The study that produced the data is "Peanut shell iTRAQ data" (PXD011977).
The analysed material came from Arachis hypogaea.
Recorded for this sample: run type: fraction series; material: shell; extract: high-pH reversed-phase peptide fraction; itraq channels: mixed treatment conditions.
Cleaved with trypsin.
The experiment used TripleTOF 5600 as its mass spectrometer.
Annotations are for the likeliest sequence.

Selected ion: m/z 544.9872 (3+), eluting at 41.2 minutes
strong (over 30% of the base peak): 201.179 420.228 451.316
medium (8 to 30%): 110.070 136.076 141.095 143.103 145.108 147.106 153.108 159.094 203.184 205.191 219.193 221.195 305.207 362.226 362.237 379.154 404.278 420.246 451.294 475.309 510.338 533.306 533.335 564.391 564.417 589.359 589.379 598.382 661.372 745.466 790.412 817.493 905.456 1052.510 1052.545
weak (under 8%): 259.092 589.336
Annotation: 451.316 = y1; 589.359 = b3; 598.382 = y2; 475.309 = b2; 745.466 = y3; 362.237 = b1
Candidate sequences:
1. (+304.21)-GLNLDAFFK(+304.21) (prob. 99%)
Formula: C63[13C]14H121N17[15N]2O19
Precursor mass error: -6.0 ppm
Matched intensity: 25%
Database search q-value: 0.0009
Residues whose order the peaks leave open: L4-A6